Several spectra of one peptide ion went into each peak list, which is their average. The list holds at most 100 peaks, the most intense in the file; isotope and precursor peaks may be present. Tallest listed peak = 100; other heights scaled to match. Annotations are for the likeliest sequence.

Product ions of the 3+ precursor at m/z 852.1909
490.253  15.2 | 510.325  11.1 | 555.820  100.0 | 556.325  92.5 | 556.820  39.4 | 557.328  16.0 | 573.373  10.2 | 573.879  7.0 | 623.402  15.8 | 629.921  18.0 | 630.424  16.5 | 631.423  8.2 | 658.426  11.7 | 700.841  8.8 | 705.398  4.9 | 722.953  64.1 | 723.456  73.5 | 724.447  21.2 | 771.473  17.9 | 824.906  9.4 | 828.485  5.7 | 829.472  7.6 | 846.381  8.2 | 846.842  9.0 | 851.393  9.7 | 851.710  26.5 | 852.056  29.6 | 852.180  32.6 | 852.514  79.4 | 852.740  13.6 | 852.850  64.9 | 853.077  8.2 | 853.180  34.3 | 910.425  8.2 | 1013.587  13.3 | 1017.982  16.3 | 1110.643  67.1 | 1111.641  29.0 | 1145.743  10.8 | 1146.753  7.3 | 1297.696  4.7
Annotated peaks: y4 = 490.253, y9 = 1013.587, y10 +P = 1110.643, y10²⁺ = 555.820, y13²⁺ +LGE = 705.398, b5 = 510.325, b6 +I = 623.402, b11 = 1145.743, b11²⁺ = 573.373, b12²⁺ +L = 629.921, b13²⁺ +G = 658.426, b14²⁺ +E = 722.953, b15²⁺ +P = 771.473, precursor³⁺ = 852.180, y10²⁺ isotope = 556.325, y10²⁺ 2nd isotope = 556.820, y10²⁺ 3rd isotope = 557.328, b11²⁺ isotope = 573.879, b12²⁺ isotope = 630.424, b14²⁺ isotope = 723.456, precursor³⁺ isotope = 852.514, precursor³⁺ 2nd isotope = 852.850, precursor³⁺ 3rd isotope = 853.180, y10 isotope = 1111.641, b11 isotope = 1146.753
Peptide: VPITVIKPIALLGEPPLLSISN[Deamidated]LR, 0.90
Mods: deamidation on N22; Elemental formula: C120H208N28O32; Matched intensity: 81%; Bond coverage: 8 of 23

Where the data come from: Sample origin: Zea mays. Fragmented using CID.